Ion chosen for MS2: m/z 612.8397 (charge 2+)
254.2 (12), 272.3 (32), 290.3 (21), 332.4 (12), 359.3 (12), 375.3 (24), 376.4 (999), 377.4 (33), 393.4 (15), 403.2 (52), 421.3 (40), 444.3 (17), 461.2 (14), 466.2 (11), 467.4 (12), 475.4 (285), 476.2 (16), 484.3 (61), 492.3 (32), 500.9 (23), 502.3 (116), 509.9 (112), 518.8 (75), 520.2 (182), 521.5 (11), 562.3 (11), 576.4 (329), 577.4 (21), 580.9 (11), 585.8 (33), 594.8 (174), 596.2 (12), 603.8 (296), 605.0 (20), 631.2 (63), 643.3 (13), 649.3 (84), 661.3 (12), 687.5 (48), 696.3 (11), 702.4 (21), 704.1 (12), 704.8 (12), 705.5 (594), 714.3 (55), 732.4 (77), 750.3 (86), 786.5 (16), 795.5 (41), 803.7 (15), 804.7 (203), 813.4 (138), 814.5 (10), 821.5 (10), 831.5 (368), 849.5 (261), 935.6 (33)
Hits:
1. TSTMVETVK(+229.16) (99%)
Backbone bonds with an ion: 7 of 8
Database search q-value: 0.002
From protein: Histone H2A (PAPYR_2295, A0ABQ8UQ26)
Organism: Paratrimastix pyriformis
Order not shown by the fragments: T1-S2
Marked peaks:
mz,ion
272.3,b3-H2O
290.3,b3
376.4,y1
377.4,y1 13C
403.2,b4-H2O
421.3,b4
475.4,y2
492.3,a5
502.3,b5-H2O
509.9,y7-H2O^2
518.8,y7^2
520.2,b5
576.4,y3
577.4,y3 13C
603.8,parent-H2O^2
631.2,b6-H2O
649.3,b6
687.5,y4-H2O
705.5,y4
732.4,b7-H2O
750.3,b7
804.7,y5
831.5,b8-H2O
849.5,b8
935.6,y6

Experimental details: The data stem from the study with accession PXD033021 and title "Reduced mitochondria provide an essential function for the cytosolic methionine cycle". The sample derives from Paratrimastix pyriformis. The sample: material: cells; tmt channels: differential centrifugation subcellular fractions (LOPIT). Proteins were proteolysed with trypsin. Fragment spectra were generated by CID and measured on Orbitrap Fusion. The fragment scans are low resolution (about ±0.5 m/z).